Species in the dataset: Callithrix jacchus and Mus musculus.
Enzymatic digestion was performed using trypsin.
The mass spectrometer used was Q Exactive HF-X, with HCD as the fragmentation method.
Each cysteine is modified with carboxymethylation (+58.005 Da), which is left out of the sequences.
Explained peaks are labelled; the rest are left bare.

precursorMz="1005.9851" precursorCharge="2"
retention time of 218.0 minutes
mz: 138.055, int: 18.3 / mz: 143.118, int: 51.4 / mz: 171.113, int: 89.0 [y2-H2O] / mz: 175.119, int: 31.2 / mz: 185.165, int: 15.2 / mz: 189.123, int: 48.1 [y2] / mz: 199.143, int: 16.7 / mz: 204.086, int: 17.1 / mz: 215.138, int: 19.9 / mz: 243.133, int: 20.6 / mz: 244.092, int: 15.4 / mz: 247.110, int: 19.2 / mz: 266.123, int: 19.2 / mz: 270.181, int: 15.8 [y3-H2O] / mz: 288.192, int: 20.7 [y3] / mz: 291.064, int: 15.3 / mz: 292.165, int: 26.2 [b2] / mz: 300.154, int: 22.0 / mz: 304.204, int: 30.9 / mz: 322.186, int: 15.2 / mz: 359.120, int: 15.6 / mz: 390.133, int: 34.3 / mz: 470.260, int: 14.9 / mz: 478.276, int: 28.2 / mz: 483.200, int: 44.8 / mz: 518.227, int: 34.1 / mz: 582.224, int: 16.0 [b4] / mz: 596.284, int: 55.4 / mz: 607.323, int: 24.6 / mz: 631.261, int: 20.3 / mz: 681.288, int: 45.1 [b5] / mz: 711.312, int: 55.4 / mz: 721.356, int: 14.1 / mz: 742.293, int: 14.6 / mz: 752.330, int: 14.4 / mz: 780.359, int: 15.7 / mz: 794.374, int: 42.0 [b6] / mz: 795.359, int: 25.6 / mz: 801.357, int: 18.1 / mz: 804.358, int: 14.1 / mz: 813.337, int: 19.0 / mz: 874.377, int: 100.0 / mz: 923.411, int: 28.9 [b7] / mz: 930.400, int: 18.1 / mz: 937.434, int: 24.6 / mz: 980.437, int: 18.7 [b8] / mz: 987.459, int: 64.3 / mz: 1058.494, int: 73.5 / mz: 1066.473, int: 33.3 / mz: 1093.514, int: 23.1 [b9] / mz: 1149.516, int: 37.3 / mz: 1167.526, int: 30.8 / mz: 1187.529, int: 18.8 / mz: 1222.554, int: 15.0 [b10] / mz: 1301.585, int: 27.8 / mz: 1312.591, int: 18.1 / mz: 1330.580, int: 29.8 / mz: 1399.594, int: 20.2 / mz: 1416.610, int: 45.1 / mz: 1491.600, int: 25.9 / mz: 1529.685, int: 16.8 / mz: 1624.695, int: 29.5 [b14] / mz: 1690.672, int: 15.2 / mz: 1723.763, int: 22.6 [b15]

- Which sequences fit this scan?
  1. YKCEVIEGLEDDTAVVAV (firm)

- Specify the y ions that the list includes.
  y2 and y3.

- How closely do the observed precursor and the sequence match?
  The calculated m/z equals 1005.9824; accordingly, the error equals +2.6 ppm.